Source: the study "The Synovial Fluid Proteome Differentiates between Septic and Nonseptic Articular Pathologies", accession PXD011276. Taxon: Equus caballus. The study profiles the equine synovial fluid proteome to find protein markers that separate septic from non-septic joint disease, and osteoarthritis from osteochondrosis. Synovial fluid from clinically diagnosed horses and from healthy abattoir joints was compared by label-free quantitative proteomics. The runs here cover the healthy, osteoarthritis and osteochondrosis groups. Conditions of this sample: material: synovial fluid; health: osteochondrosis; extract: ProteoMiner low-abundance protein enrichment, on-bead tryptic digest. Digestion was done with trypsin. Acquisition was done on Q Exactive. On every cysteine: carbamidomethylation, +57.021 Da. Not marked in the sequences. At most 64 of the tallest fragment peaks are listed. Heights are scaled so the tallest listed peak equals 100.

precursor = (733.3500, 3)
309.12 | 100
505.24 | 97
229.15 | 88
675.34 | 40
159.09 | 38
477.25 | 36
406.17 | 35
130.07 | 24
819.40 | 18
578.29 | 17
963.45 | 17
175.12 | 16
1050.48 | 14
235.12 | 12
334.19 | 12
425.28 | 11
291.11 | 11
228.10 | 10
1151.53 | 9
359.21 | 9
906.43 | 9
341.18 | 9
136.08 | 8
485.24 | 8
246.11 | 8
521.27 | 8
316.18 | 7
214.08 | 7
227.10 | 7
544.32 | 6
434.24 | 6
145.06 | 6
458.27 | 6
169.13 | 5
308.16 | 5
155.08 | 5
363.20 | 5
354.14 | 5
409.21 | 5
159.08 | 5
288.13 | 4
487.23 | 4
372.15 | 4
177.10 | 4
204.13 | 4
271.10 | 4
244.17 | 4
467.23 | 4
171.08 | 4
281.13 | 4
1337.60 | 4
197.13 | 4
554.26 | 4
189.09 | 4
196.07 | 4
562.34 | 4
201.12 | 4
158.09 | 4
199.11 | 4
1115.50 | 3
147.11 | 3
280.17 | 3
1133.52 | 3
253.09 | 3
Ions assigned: y1+ +R (175.12), y3+ +ST (363.20), y4+ +A (434.24), y5+ +S (521.27), y6+ +G (578.29), y7+ +P (675.34), y9+ +SG (819.40), y10+ +S (906.43), y11+ +G (963.45), y12+ +S (1050.48), y13+ +T (1151.53), y14+ +W (1337.60), b2+ +GS (145.06), y1-NH3+ (158.09), y13-H2O+ (1133.52), b3-H2O+ (214.08), b4-H2O+ (271.10), b5-H2O+ (372.15), b6-H2O+ (485.24), int. SGT-H2O (228.10), int. SGT (246.11), W immonium (159.09)
Suggested sequence: GSSGTLSASIWTSGSSGPGSASTR [99%]
Molecular formula: C89H144N28O37 | Theoretical neutral mass: 2197.0247 Da | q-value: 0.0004 | Peptide ends: one end was not made by the enzyme